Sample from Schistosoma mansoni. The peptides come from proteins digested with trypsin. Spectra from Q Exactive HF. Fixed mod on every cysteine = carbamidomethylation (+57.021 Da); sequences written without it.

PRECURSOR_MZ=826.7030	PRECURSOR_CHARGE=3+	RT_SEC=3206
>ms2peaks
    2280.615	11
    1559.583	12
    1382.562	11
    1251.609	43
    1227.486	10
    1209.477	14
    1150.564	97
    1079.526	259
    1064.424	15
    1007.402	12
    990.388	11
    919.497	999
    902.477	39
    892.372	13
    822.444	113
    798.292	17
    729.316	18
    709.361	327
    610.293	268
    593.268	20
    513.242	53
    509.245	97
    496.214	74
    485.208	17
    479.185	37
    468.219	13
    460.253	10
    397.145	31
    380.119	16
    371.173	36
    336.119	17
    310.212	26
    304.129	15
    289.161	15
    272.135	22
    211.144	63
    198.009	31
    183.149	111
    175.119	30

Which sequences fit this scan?
1. GGQGNVSEYDGYTACPIVTGYNR	0.99

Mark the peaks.
175.119: y1 +R, 289.161: y2 +N, 509.245: y4 +GY, 610.293: y5 +T, 709.361: y6 +V, 822.444: y7 +I, 919.497: y8 +P, 460.253: y8++, 1079.526: y9 +C, 1150.564: y10 +A, 1251.609: y11 +T, 513.242: b6, 729.316: b8 +SE, 892.372: b9 +Y, 1007.402: b10 +D, 1064.424: b11 +G, 1227.486: b12 +Y, 272.135: y2-NH3, 593.268: y5-NH3, 902.477: y8-NH3, 397.145: b5-NH3, 496.214: b6-NH3, 1209.477: b12-H2O, 183.149: int PI-CO, 211.144: int PI, 310.212: int PIV, 336.119: int YDG, 371.173: int CPI

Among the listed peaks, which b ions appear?
b6, b8, b9, b10, b11 and b12.